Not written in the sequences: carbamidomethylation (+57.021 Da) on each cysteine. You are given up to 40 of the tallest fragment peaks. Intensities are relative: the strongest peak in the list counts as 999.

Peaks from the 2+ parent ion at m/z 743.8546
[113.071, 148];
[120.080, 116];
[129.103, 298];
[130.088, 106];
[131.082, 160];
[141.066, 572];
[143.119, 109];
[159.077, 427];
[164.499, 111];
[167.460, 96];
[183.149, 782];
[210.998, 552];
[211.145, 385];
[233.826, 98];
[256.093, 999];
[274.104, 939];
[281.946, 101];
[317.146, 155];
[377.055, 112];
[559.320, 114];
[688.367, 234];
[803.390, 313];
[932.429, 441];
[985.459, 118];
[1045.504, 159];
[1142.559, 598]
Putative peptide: GTDAPIEN[Deamidated]EAGNGLK
P(correct): 0.98
Other possibilities: none found
PTMs: deamidation on N8; Elemental formula: C61H99N17O26; Calculated monoisotopic mass: 1485.6947 Da; Precursor mass error: -0.0 ppm; Share of listed intensity explained: 79%; Protein match: Peptidyl-prolyl cis-trans isomerase (ppiB, Q0KCB2); Protein positions: 65-79; Taxon: Cupriavidus necator; Neutral mass: 1485.695 Da
Fragment annotation: 559.32 (y6), 688.37 (y7), 803.39 (y8), 932.43 (y9), 1045.50 (y10), 1142.56 (y11), 159.08 (b2), 274.10 (b3), 129.10 (y1-H2O), 130.09 (y1-NH3), 141.07 (b2-H2O), 256.09 (b3-H2O), 131.08 (a2), 183.15 (int PI-CO), 211.15 (int PI)

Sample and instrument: The specimen is from Cupriavidus necator H16. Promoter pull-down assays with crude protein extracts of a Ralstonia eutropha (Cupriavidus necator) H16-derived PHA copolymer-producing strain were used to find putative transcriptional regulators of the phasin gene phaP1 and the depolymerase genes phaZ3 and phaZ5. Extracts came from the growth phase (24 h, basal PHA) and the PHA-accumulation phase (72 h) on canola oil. Conditions of this sample: strain: Re2058/pCB113 (derived from H16); material: promoter pull-down eluate from crude protein extract; medium: mineral salts medium with canola oil and urea; treatment: promoter DNA pull-down. Proteolysis was carried out with trypsin. Acquisition instrument: Q Exactive HF. Fragment m/z values are singly charged equivalents where a charge could be assigned, and as recorded otherwise.